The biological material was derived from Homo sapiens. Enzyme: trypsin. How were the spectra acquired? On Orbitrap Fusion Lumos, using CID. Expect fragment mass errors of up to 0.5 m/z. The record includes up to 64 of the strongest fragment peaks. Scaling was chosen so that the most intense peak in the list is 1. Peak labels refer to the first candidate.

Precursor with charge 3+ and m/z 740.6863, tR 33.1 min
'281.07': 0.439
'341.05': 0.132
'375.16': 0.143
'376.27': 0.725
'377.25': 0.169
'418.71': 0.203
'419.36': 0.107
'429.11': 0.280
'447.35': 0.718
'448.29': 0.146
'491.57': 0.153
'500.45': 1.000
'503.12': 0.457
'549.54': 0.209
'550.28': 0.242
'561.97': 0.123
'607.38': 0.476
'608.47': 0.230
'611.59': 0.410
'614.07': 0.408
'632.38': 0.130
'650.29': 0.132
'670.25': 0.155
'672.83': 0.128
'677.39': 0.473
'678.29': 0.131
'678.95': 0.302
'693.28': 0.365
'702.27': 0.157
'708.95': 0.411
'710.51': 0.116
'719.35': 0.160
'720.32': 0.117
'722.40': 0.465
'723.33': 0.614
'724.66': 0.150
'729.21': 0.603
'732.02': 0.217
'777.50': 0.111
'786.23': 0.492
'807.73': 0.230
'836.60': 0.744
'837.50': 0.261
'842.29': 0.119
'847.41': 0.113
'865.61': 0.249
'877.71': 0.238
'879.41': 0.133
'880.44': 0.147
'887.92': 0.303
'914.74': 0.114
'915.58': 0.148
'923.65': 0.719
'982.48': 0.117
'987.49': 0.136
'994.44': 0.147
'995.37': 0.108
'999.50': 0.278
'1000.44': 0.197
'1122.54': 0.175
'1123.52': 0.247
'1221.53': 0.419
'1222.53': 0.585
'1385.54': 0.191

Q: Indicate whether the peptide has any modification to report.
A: Yes. The peptide carries the following: carbamidomethylation on C15 and a TMT 6/10/11-plex tag on K17.

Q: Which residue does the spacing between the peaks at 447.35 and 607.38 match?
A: Spacing 160.03 -> cysteine (C) with carbamidomethylation, residue mass 160.03.

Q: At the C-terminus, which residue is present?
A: Lysine (K).

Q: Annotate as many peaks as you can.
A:
* 376.27 = y1 +K[+229.1629]
* 447.35 = y2 +A
* 607.38 = y3 +C[+57.0215]
* 722.40 = y4 +D
* 418.71 = y5^2 +N
* 999.50 = y6 +Y
* 500.45 = y6^2
* 614.07 = y8^2 +QV
* 786.23 = y11^2 +SQE
* 836.60 = y12^2 +T
* 923.65 = y14^2 +SS
* 987.49 = y15^2 +Q
* 375.16 = b3 +VFQ
* 650.29 = b6 +SST
* 994.44 = b9 +SQE
* 1122.54 = b10 +Q
* 561.97 = b10^2
* 1221.53 = b11 +V
* 611.59 = b11^2
* 693.28 = b12^2 +Y
* 807.73 = b14^2 +ND
* 982.48 = y6-NH3
* 632.38 = b6-H2O
* 719.35 = b7-H2O
* 847.41 = b8-H2O
* 377.25 = y1 iso1
* 448.29 = y2 iso1
* 608.47 = y3 iso1
* 995.37 = b9 iso1
* 1000.44 = y6 iso1

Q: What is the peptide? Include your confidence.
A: VFQSSTSQEQVYNDC[+57.0215]AK[+229.1629], probability 99%

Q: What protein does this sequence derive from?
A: Kinesin-1 heavy chain (KIF5B, P33176), residues 51 to 67.

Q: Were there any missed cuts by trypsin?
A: Missed sites: 0.

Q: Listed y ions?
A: y1, y2, y3, y4, y5, y6, y8, y11, y12, y14 and y15.

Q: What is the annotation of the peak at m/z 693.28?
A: m/z 693.28 corresponds to b12^2, i.e. the first 12 residues (VFQSSTSQEQVY), charge 2+.